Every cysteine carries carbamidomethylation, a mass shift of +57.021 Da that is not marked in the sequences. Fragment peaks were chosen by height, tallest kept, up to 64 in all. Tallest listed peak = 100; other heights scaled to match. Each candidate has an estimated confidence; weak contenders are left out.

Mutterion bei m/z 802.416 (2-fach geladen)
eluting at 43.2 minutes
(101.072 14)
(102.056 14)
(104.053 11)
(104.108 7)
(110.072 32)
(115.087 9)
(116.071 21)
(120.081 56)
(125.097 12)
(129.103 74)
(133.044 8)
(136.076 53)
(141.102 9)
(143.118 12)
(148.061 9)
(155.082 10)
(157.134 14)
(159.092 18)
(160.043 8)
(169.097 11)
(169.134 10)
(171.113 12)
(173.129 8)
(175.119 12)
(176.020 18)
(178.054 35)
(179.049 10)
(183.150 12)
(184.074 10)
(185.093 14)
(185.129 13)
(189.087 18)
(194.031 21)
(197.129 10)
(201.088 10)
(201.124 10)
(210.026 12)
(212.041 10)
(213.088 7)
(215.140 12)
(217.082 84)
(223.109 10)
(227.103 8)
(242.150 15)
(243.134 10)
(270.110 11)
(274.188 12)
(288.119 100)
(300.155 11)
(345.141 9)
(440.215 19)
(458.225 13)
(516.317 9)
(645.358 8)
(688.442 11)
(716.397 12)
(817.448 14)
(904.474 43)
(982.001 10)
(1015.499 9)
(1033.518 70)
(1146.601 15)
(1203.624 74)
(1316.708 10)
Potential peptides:
#1 SEALGIESTAELERV: 0.99
Molecular formula: C67H114N18O27; Explained intensity: 51%; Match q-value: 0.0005; Taxon: Macrostomum lignano; Observed mass: 1602.817 Da; Residues whose order the peaks leave open: S1-E2, L12-E13, R14-V15
Peak labels:
imm(E) 102.056
int. LG-CO 143.118
int. AL-CO 157.134
int. LG 171.113
int. AL 185.129
a2 189.087
int. EA 201.088
int. IE-CO 215.140
b2 217.082
int. ALG 242.150
int. IE 243.134
b3-H2O 270.110
y2 274.188
b3 288.119
int. GIE 300.155
b5-H2O 440.215
b5 458.225
y4 516.317
y5 645.358
y6 716.397
y7 817.448
y8 904.474
y9-H2O 1015.499
y9 1033.518
y10 1146.601
y11 1203.624
y12 1316.708

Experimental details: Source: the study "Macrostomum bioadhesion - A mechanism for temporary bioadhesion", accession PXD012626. The origin of the sample is Macrostomum lignano. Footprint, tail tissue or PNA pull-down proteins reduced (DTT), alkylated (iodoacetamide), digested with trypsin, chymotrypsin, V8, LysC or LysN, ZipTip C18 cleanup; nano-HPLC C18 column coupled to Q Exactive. Sample details: strain: DV1; material: tail tissue; extract: deglycosylated. Proteins were digested with Lys-N. Precursors were fragmented using HCD; instrument: Q Exactive.